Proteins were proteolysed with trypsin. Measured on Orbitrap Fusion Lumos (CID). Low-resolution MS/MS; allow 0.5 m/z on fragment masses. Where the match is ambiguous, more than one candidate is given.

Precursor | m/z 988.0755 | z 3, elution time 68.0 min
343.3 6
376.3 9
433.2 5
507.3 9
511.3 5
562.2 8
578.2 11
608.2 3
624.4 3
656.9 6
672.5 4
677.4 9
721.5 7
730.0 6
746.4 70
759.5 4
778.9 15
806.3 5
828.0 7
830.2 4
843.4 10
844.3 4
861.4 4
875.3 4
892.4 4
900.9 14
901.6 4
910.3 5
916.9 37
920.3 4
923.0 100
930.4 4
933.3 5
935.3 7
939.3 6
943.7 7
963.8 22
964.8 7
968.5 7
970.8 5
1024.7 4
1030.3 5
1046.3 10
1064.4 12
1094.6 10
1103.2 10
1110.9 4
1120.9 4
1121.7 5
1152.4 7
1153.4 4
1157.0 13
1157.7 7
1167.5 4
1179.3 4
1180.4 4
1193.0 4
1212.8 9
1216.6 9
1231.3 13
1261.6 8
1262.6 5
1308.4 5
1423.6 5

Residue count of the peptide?
Peptide length = 21 residues.

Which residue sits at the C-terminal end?
K = lysine.

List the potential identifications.
1. [TMT6plex]-LPALS[Phospho]HS[Phospho]EGEEDEDEEEDEGK[TMT6plex], probability 0.99

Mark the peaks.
{"y1": 376.3, "y2": 433.2, "y3": 562.2, "y4": 677.4, "y5": 806.3, "y6": 935.3, "y7": 1064.4, "y9": 1308.4, "y10": 1423.6, "b1": 343.3, "b3": 511.3, "b4": 624.4, "b12++": 828.0, "b13++": 892.4, "y17-H3PO4++": 1120.9, "y20-H3PO4++": 1261.6, "b10-H3PO4++": 656.9, "b11-H3PO4++": 721.5, "b12-H3PO4++": 778.9, "b13-H3PO4++": 843.4, "b14-H3PO4++": 900.9, "b17-H3PO4++": 1094.6, "b19-H3PO4++": 1216.6}

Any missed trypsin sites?
No missed cleavages.

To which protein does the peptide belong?
Peregrin (BRPF1, P55201), residues 456 to 476.

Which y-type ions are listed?
y1, y2, y3, y4, y5, y6, y7, y9 and y10.